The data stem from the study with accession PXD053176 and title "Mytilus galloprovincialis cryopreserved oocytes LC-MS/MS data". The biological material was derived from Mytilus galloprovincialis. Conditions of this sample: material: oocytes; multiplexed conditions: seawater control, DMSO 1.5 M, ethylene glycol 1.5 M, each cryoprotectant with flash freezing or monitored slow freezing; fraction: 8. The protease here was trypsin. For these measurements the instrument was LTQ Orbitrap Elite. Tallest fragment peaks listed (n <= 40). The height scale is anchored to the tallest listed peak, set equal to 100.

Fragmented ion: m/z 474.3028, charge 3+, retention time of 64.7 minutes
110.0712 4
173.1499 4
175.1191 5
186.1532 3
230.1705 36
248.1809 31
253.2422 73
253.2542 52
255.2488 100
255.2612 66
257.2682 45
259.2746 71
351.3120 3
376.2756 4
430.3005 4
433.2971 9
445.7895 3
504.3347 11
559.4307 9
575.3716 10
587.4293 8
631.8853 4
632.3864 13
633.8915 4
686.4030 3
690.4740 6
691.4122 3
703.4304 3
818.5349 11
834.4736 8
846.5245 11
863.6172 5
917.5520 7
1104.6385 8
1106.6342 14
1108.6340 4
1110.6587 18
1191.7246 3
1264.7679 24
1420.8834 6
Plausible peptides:
- (+229.16)-K(+229.16)MQAAGK(+229.16) - fairly high, 90%
Modified residues: a TMT 6/10/11-plex tag on the N-terminus, a TMT 6/10/11-plex tag on K1 and a TMT 6/10/11-plex tag on K7 | Chemical formula: C54[13C]12H116N13[15N]3O15S | Mass error: +1.8 ppm | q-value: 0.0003 | Source protein: Acyl-coenzyme A oxidase (MGAL_10B014494, A0A8B6F498) | Position in protein: 520-526 | Neutral mass: 1419.887 Da
Annotated peaks:
110.0712 4 none
173.1499 4 none
175.1191 5 none
186.1532 3 none
230.1705 36 tag ion
248.1809 31 none
253.2422 73 none
253.2542 52 none
255.2488 100 none
255.2612 66 none
257.2682 45 none
259.2746 71 none
351.3120 3 none
376.2756 4 y_1+
430.3005 4 none
433.2971 9 y_2+
445.7895 3 none
504.3347 11 y_3+
559.4307 9 a_1+
575.3716 10 y_4+
587.4293 8 b_1+
631.8853 4 none
632.3864 13 none
633.8915 4 none
686.4030 3 y_5-NH3+
690.4740 6 a_2+
691.4122 3 none
703.4304 3 y_5+
818.5349 11 a_3+
834.4736 8 y_6+
846.5245 11 b_3+
863.6172 5 none
917.5520 7 none
1104.6385 8 none
1106.6342 14 none
1108.6340 4 none
1110.6587 18 none
1191.7246 3 none
1264.7679 24 none
1420.8834 6 precursor+